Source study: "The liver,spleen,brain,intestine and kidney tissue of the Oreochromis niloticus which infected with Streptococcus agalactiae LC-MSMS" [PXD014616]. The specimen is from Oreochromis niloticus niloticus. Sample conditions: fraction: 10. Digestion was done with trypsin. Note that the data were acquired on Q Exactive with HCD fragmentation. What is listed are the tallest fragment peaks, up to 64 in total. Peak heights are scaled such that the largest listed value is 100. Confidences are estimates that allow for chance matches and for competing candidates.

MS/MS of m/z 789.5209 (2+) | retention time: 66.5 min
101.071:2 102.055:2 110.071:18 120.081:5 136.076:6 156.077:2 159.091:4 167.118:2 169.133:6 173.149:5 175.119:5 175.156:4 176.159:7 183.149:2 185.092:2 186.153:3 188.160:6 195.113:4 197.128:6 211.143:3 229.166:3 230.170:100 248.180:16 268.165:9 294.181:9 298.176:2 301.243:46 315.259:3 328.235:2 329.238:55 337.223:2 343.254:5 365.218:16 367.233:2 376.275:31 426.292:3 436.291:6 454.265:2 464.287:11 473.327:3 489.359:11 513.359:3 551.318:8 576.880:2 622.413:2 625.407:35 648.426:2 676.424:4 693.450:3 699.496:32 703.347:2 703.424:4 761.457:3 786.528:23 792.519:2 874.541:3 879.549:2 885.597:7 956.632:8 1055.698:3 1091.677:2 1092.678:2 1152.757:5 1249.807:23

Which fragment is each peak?
y1 +K(+229.16)	376.275
y2 +I	489.359
y4 +PL	699.496
y5 +S	786.528
y6 +V	885.597
y7 +A	956.632
y8 +V	1055.698
y9 +P	1152.757
y9 2+	576.880
y10 +P	1249.807
y10 2+	625.407
b1 +(+229.16)-V	329.238
b2 +P	426.292
b4 +PV	622.413
b5 +A	693.450
b6 +V	792.519
b7 +S	879.549
a1	301.243
int PP-CO	167.118
int PV-CO	169.133
int PL-CO	183.149
int SP	185.092
int PP	195.113
int PV	197.128
int PL	211.143
int PVA	268.165
int PPV	294.181
int SPL	298.176
int PPVA	365.218
int PVAV	367.233
int PVAVS	454.265
int PPVAV	464.287
int PPVAVS	551.318
whole tag	230.170

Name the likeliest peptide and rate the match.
{"(+229.16)-VPPVAVSPLIK(+229.16)": 0.99}

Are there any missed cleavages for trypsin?
Zero missed sites.